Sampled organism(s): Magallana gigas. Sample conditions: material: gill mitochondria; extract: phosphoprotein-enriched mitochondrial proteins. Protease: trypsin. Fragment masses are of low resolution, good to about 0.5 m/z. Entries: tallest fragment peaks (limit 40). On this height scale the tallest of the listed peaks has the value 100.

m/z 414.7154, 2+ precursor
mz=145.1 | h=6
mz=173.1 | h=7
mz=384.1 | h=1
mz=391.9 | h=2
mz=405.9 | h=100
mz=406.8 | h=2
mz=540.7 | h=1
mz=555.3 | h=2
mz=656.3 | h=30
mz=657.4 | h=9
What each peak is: 405.9 -> precursor-H2O(2+), 656.3 -> y5, 657.4 -> y5 M+1, 173.1 -> b2, 145.1 -> a2
Assignment: TATNFFK, high, 90%
Modified residues: none
Chemical formula: C39H57N9O11
Precursor error: -1.8 ppm
Neutral mass: 827.416 Da
Stretches of unproven order: T1-A2, T3-K7